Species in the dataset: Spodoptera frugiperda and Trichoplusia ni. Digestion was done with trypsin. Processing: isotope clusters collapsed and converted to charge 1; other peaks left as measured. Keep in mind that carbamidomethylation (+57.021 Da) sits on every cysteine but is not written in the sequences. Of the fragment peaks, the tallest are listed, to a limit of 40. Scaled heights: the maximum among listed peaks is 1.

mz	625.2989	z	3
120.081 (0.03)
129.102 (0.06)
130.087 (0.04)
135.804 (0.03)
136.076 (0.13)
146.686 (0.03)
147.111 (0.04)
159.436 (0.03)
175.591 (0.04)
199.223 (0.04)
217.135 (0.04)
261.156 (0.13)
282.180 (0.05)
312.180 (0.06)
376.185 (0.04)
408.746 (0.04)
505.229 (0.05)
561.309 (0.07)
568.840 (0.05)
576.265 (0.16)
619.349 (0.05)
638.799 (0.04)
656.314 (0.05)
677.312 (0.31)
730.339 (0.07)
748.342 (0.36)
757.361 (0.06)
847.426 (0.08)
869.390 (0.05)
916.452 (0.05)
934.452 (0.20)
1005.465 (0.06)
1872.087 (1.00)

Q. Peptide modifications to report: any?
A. Yep: deamidation on N15.

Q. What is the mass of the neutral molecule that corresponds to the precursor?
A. A neutral mass of 1872.875 Da follows from (m/z − 1.00728) × 3.

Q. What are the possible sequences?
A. ISVYYNEASVATAEN(deam)GGK
Chance of being right: 99%

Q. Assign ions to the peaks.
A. y1+ +K at 147.111 | y3+ +GG at 261.156 | y4+ +N(deam) at 376.185 | y5+ +E at 505.229 | y6+ +A at 576.265 | y7+ +T at 677.312 | y8+ +A at 748.342 | y9+ +V at 847.426 | y10+ +S at 934.452 | y11+ +A at 1005.465 | b7+ at 869.390 | y1-H2O+ at 129.102 | y1-NH3+ at 130.087 | y8-H2O+ at 730.339 | y10-H2O+ at 916.452 | b3-H2O+ at 282.180 | Imm-Y at 136.076

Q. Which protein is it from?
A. Tubulin beta chain (LOC118277206, A0A9R0DFV7, Spodoptera frugiperda), residues 47 to 64 (not unique: other genes encoding it, 2).

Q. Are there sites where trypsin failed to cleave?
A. Zero missed sites.

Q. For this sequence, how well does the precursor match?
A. The m/z should be 625.2987 in theory, so the error is +0.4 ppm.

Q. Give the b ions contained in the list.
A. b7.